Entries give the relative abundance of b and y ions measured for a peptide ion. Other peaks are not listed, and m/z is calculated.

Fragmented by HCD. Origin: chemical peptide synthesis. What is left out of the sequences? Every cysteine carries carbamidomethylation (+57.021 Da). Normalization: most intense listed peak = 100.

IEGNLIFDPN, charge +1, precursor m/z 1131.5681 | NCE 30
230.114 82 y2
243.134 22 b2
300.155 9 b3
345.140 21 y3
414.198 100 b4
527.282 90 b5
640.366 29 b6
902.462 9 b8

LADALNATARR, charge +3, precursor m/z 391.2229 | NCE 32
175.119 37 y1
185.128 21 b2
287.675 8 y5++
300.155 8 b3
344.696 12 y6++
371.193 1 b4
401.238 20 y7++
402.257 4 y3
436.757 100 y8++
494.270 91 y9++
503.305 7 y4
529.789 86 y10++
574.342 7 y5
688.385 12 y6
801.469 2 y7

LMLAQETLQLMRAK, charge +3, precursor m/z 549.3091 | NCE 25
245.132 17 b2
358.216 3 b3
505.292 1 y4
545.308 2 y9++
609.337 9 y10++
618.376 2 y5
644.856 29 y11++
701.398 100 y12++
746.434 2 y6
766.918 21 y13++

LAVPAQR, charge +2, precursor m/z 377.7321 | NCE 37
175.119 29 y1
185.128 59 b2
236.137 24 y4++
303.178 8 y2
374.215 24 y3
471.267 100 y4
570.336 14 y5
641.373 11 y6

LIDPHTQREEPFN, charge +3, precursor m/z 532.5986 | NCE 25
133.061 26 y1
227.175 20 b2
280.129 2 y2
342.202 17 b3
377.182 9 y3
579.270 25 y9++
610.307 14 b10++
627.797 100 y10++
658.833 13 b11++
685.310 57 y11++
732.367 27 b12++
741.852 29 y12++
1020.474 3 y8

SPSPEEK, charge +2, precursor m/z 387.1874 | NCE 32
147.113 25 y1
185.092 76 b2
251.629 15 y4++
272.124 8 b3
276.155 47 y2
295.145 1 y5++
343.671 44 y6++
369.177 2 b4
405.198 12 y3
498.219 3 b5
502.251 100 y4
589.283 87 y5
686.336 11 y6

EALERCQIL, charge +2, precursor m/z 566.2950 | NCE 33
132.102 28 y1
201.087 33 b2
245.186 19 y2
314.171 5 b3
443.214 2 b4
444.206 11 b7++
500.748 4 b8++
599.315 9 b5
689.376 24 y5
759.345 20 b6
818.419 44 y6
887.404 100 b7
931.503 48 y7
1000.488 16 b8
1002.540 7 y8

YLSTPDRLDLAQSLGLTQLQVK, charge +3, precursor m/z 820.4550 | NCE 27
147.113 8 y1
244.166 4 y4++
246.181 10 y2
277.155 26 b2
364.187 4 b3
374.240 8 y3
465.234 4 b4
487.324 14 y4
531.267 4 b9++
615.382 8 y5
623.327 8 b11++
687.357 12 b12++
716.430 32 y6
730.873 12 b13++
787.415 4 b14++
815.925 6 b15++
829.514 16 y7
833.415 4 b7
872.467 4 b16++
886.536 100 y8
998.065 30 y18++
999.620 18 y9
1048.589 10 y19++
1061.526 12 b9
1086.652 26 y10
1092.105 66 y20++
1148.647 6 y21++
1174.610 12 b10
1245.647 22 b11
1373.706 8 b12
1460.738 4 b13

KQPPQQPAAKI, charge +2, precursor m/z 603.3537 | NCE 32
132.102 2 y1
257.161 10 b2
260.197 8 y2
331.234 2 y3
426.751 2 y8++
438.240 1 b8++
475.277 24 y9++
499.324 11 y5
627.382 2 y6
707.383 4 b6
755.441 1 y7
852.494 10 y8
875.473 3 b8
946.510 5 b9
949.547 100 y9

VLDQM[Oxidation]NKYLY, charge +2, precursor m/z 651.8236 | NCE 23
182.081 63 y1
213.160 25 b2
295.165 38 y2
328.187 8 b3
423.213 6 b7++
456.245 3 b4
458.229 4 y3
488.234 3 y7++
504.745 57 b8++
545.747 7 y8++
561.287 63 b9++
586.324 2 y4
602.289 6 y9++
603.281 4 b5
700.366 7 y5
717.324 4 b6
845.419 19 b7
847.402 9 y6
975.460 7 y7
1008.482 100 b8
1090.487 49 y8
1121.566 63 b9
1203.571 4 y9

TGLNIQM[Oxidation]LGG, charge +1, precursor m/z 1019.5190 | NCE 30
246.145 22 y3
272.160 25 b3
386.203 90 b4
499.287 100 b5
521.239 55 y5
627.346 41 b6
774.381 33 b7

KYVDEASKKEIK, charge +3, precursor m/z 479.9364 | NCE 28
147.113 11 y1
260.197 28 y2
292.166 2 b2
366.734 4 y6++
391.234 2 b3
402.253 19 y7++
466.774 19 y8++
506.261 11 b4
517.334 6 y4
524.288 11 y9++
525.285 4 b9++
573.822 47 y10++
589.806 36 b10++
635.304 6 b5
645.429 2 y5
646.348 34 b11++
655.354 100 y11++
732.461 6 y6
793.373 2 b7
1047.568 6 y9